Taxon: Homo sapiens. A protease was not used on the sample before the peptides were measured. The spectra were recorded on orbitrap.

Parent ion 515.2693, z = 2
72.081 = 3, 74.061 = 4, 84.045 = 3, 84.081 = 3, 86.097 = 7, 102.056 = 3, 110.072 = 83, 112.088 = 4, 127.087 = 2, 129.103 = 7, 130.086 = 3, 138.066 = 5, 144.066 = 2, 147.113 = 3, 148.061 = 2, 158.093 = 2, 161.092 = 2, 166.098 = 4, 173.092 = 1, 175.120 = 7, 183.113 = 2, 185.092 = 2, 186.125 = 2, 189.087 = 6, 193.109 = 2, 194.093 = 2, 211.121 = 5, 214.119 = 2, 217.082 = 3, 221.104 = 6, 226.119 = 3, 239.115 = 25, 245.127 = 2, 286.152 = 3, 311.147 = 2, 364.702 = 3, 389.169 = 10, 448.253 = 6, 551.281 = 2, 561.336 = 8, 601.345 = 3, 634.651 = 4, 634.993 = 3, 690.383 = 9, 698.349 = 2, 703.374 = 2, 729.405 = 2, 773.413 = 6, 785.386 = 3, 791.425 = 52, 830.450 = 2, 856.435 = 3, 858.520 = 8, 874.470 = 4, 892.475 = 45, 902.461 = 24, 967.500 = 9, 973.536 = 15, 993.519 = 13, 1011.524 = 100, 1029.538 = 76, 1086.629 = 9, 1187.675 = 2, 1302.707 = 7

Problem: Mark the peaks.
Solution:
- 175.120: y1 +R
- 448.253: y4 +SVS
- 561.336: y5 +I
- 690.383: y6 +E
- 791.425: y7 +T
- 892.475: y8 +T
- 239.115: b2 +HT
- 158.093: y1-NH3
- 245.127: y2-NH3
- 773.413: y7-H2O
- 874.470: y8-H2O
- 221.104: b2-H2O
- 211.121: a2
- 1029.538: parent
- 72.081: immonium V
- 74.061: immonium T
- 84.045: immonium E-H2O
- 86.097: immonium L/I
- 102.056: immonium E
- 110.072: immonium H
- 112.088: immonium R-NH3

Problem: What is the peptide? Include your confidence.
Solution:
#1 HTTEISVSR (confidence 99%)